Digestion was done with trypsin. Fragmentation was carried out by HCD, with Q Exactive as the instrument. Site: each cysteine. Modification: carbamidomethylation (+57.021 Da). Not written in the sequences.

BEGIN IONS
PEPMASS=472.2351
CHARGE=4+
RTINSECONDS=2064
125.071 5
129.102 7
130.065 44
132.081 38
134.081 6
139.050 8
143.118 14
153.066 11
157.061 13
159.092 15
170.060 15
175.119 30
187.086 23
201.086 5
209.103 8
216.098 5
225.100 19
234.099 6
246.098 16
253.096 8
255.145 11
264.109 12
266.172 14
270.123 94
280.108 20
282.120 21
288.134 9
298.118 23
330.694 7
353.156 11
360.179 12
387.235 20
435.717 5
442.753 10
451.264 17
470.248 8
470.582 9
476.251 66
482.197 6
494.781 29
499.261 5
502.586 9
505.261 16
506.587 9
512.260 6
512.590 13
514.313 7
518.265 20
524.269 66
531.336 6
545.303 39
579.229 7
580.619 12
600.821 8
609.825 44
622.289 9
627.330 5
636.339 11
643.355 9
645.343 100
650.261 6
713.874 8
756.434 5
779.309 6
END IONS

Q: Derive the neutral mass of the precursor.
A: The value is 1884.911 Da, the product of (m/z − 1.00728) and 4.

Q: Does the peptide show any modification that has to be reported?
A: Yes (deamidation on Q7 and deamidation on Q12).

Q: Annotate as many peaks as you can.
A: 175.119 y1; 531.336 y4; 266.172 y4++; 330.694 y5++; 387.235 y6++; 451.264 y7++; 494.781 y8++; 545.303 y9++; 609.825 y10++; 645.343 y11++; 713.874 y12++; 476.251 y12+++; 505.261 y13+++; 524.269 y14+++; 514.313 y4-NH3; 643.355 y5-NH3; 756.434 y6-NH3; 442.753 y7-NH3++; 600.821 y10-H2O++; 636.339 y11-H2O++; 298.118 b2-H2O; 579.229 b5-H2O; 779.309 b7-H2O; 288.134 a2; 201.086 int AQ(deam); 209.103 int HA; 216.098 int SQ; 225.100 int SH; 264.109 int GSH-H2O; 282.120 int GSH; 353.156 int GSHA; 159.092 imm(W)

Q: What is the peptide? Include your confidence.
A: EWGSHAQ(deam)TSQIQ(deam)SIRR (0.99)

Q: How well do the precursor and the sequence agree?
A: Calculated m/z: 472.2342; error: +1.8 ppm.

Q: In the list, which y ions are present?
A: y1, y4, y5, y6, y7, y8, y9, y10, y11, y12, y13 and y14.